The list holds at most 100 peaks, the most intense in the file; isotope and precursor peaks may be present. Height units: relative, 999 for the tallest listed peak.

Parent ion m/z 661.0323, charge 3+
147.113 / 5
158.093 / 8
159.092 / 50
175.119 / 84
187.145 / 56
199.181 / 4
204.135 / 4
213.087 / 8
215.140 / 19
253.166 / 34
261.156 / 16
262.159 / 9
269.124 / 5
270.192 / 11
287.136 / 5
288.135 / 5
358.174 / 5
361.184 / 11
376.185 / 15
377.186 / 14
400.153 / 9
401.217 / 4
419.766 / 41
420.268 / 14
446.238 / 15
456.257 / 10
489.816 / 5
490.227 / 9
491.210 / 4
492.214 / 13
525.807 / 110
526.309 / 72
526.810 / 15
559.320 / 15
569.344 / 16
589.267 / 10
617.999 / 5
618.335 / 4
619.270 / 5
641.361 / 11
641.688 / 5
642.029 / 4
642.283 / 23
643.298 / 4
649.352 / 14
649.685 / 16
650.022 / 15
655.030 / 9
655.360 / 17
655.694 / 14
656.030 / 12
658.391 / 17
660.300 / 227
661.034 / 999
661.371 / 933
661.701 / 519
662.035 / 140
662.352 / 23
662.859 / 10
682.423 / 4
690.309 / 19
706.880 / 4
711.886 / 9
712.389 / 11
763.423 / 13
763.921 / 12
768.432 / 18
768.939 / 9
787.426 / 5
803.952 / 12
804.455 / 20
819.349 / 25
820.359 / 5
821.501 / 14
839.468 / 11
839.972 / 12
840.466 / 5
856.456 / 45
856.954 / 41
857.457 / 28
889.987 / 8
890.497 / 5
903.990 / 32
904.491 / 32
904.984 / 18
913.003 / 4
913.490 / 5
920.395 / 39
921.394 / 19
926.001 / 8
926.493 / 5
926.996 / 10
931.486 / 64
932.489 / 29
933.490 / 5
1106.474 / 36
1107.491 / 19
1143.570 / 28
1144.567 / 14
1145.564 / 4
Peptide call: LRGEILRPDGSEVIAAER, very high
Formula: C84H145N27O28 | Precursor error: -0.1 ppm | Share of listed intensity explained: 81% | Protein's organism: Paracoccus denitrificans | Precursor neutral mass: 1980.075 Da | Order taken from the database: L1-R2, G3-E4, P8-D9, G10-S11
Assignments:
- y1 +R, 175.119
- y4 +AAE, 446.238
- y5 +I, 559.320
- y6 +V, 658.391
- y7 +E, 787.426
- y9 +GS, 931.486
- y11 +PD, 1143.570
- y13^2 +LR, 706.880
- y14^2 +I, 763.423
- y16^2 +GE, 856.456
- b2 +LR, 270.192
- b4 +GE, 456.257
- b5 +I, 569.344
- b6 +L, 682.423
- b7^2 +R, 419.766
- b9^2 +PD, 525.807
- b13^2, 711.886
- b14^2 +I, 768.432
- b15^2 +A, 803.952
- b16^2 +A, 839.468
- b17^2 +E, 903.990
- y1-NH3, 158.093
- y2-NH3, 287.136
- y3-NH3, 358.174
- y6-NH3, 641.361
- y17-NH3^2, 926.001
- b2-NH3, 253.166
- b7-NH3, 821.501
- p-H2O^3, 655.030
- p-NH3^3, 655.360
- p^3, 661.034
- int. PD, 213.087
- b7^2 M+1, 420.268
- b9^2 M+1, 526.309
- b9^2 M+2, 526.810
- p-NH3^3 M+1, 655.694
- p-NH3^3 M+2, 656.030
- p^3 M+1, 661.371
- p^3 M+2, 661.701
- p^3 M+3, 662.035
- b13^2 M+1, 712.389
- y14^2 M+1, 763.921
- b14^2 M+1, 768.939
- b15^2 M+1, 804.455
- b16^2 M+1, 839.972
- y16^2 M+1, 856.954
- y16^2 M+2, 857.457
- b17^2 M+1, 904.491
- b17^2 M+2, 904.984
- y9 M+1, 932.489
- y9 M+2, 933.490
- y11 M+1, 1144.567
- y11 M+2, 1145.564
Probable second peptide in the scan: TLWTEAEEGER [z=2] - b2 215.140, y3 361.184, b3 401.217, y4 490.227, y5 619.270, y6 690.309, y7 819.349, y8 920.395, y9 1106.474

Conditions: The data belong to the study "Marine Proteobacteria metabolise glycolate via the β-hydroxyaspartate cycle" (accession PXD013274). The sample is from Paracoccus denitrificans PD1222. Sample conditions: strain: PD1222; material: cells; time: mid-exponential phase; extract: SDS lysate, tryptic peptides (SP3). The proteins were cleaved with trypsin. The measurements were made on Q Exactive.